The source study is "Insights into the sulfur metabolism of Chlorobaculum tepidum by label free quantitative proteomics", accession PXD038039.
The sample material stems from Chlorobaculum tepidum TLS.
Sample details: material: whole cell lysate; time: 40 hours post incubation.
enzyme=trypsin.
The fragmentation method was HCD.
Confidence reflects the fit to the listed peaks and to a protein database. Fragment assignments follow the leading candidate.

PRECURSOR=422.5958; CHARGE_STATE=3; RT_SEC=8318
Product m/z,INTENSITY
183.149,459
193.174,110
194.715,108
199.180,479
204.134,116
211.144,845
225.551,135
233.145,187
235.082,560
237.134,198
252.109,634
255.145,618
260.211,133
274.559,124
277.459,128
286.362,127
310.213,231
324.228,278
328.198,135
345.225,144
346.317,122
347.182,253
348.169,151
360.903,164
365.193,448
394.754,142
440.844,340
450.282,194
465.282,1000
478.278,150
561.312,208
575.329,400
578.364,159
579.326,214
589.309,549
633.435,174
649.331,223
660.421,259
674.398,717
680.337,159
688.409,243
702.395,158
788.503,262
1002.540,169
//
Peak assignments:
199.180 a2
233.145 y4^2
237.134 y2-18
255.145 y2
310.213 int. PLV
324.228 int. PLI
365.193 int. LNH
394.754 y7^2
450.282 a4
465.282 y4
478.278 b4
575.329 b5
578.364 y5
633.435 int. PLIPLV
660.421 a6
688.409 b6
788.503 y7
Interpretation: ILNHPLIPLVH
Est. probability: 0.99
Modified residues: none
Monoisotopic mass: 1264.7656 Da
Explained intensity: 43%
Bond coverage: 5 of 10
Protein match: Bacteriochlorophyll a protein (fmoA, Q46393)
Precursor neutral mass: 1264.766 Da